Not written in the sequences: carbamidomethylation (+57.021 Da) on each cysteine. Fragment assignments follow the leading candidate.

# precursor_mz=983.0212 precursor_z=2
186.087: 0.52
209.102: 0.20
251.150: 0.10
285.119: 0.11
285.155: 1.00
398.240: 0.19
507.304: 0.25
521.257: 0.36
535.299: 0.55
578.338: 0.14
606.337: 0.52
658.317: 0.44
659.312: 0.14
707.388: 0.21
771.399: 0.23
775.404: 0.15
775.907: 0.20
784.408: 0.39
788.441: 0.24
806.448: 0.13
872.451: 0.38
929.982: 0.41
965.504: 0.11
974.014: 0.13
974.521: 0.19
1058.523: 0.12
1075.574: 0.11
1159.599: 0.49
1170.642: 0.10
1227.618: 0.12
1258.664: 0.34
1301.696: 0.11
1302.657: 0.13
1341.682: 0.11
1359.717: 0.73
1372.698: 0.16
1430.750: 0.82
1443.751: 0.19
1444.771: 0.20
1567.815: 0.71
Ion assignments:
m/z 186.087: b2
m/z 209.102: int. HA
m/z 251.150: int. IH
m/z 285.155: b3
m/z 398.240: b4
m/z 507.304: a5
m/z 521.257: y5
m/z 535.299: b5
m/z 578.338: a6
m/z 606.337: b6
m/z 658.317: y6
m/z 707.388: b7
m/z 771.399: y7
m/z 775.404: y15-H2O^2+
m/z 775.907: y15-H2O^2+ isotope
m/z 784.408: y15^2+
m/z 788.441: b8-H2O
m/z 806.448: b8
m/z 872.451: y8
m/z 974.014: p-H2O^2+
m/z 974.521: p-NH3^2+
m/z 1159.599: y11
m/z 1258.664: y12
m/z 1359.717: y13
m/z 1430.750: y14
m/z 1567.815: y15
Sequence: ANVIHATVTSVTLHSTEGK
ID confidence: confident, 99%
Other candidates: n/a
Molecular formula: C84H141N25O29
Intensity explained: 82%
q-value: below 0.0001
Organism: Homo sapiens
Measured neutral mass: 1964.028 Da

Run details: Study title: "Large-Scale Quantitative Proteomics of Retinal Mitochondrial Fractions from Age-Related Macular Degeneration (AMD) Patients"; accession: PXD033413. The biological material was derived from Homo sapiens. Sample conditions: material: retinal pigment epithelium, organelle-enriched fraction; clinical group: early AMD (Minnesota Grading System stage 2). The peptides result from digestion with trypsin. Which instrument? Orbitrap Fusion Lumos.